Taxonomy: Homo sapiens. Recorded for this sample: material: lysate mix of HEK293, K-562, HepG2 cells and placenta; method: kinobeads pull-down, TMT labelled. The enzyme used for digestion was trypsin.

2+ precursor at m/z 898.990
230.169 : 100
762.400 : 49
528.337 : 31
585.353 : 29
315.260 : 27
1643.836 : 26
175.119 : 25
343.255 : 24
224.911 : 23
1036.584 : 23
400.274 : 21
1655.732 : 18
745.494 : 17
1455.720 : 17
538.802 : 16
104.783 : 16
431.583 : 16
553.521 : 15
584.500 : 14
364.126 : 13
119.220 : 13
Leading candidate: [TMT6plex]-LGQGPPQQPPQQHR
P(correct): 90%
Modified residues: a TMT 6/10/11-plex tag on the N-terminus
Molecular formula: C75[13C]4H126N25[15N]O22
Explained intensity: 57%
Backbone bonds with an ion: 6 of 13
Protein: BMP-2-inducible protein kinase (BMP2K, Q9NSY1)
Position in protein: 423-436
Peptide ends: one end was not made by the enzyme
Stretches of unproven order: P5-Q8, P9-H13
Annotated peaks:
m/z 175.119: y1
m/z 230.169: intact tag
m/z 315.260: a1
m/z 343.255: b1
m/z 400.274: b2
m/z 528.337: b3
m/z 585.353: b4
m/z 762.400: y6